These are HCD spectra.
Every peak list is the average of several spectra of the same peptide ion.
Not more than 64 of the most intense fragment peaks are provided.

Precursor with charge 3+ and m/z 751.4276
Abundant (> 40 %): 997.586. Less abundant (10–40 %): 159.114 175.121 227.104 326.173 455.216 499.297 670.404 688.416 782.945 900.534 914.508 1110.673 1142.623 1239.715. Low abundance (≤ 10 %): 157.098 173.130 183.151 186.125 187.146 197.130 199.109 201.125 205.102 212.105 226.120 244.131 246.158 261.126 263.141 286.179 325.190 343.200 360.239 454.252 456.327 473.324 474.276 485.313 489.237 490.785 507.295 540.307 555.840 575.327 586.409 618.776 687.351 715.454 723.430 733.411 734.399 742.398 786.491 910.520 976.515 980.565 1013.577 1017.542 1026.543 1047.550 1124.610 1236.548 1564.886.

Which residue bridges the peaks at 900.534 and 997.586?
The gap comes to 97.052. The residue that fits is proline (P), residue mass 97.053.

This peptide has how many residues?
Residue count: 20.

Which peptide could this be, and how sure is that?
TMKLTIPEVELPNAELLGKR
Estimated probability: 0.99

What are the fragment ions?
m/z 175.121: y_1
m/z 186.125: GK internal
m/z 199.109: PE-CO internal
m/z 205.102: a_2
m/z 212.105: PN internal
m/z 227.104: PE internal
m/z 325.190: LPN internal
m/z 326.173: PEV internal
m/z 360.239: y_3
m/z 455.216: PEVE internal
m/z 456.327: KLTI internal
m/z 473.324: y_4
m/z 474.276: b_4
m/z 490.785: y_9-NH3 2+
m/z 499.297: y_9 2+
m/z 507.295: b_9 2+
m/z 555.840: y_10 2+
m/z 575.327: b_5
m/z 586.409: y_5
m/z 670.404: b_6-H2O
m/z 688.416: b_6
m/z 715.454: y_6
m/z 782.945: y_14 2+
m/z 786.491: y_7
m/z 900.534: y_8
m/z 914.508: b_8
m/z 980.565: y_9-NH3
m/z 997.586: y_9
m/z 1013.577: b_9
m/z 1110.673: y_10
m/z 1124.610: b_10-H2O
m/z 1142.623: b_10
m/z 1239.715: y_11
m/z 1564.886: y_14

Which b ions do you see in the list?
b4, b5, b6, b8, b9 and b10.

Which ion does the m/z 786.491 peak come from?
Ion: y_7. m/z: 786.491. Corresponds to the last 7 residues (AELLGKR), charge 1+.

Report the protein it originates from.
ATP-dependent RNA helicase DeaD (deaD, P0A9P6), residues 363 to 382.

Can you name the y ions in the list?
y1, y3, y4, y5, y6, y7, y8, y9, y10, y11 and y14.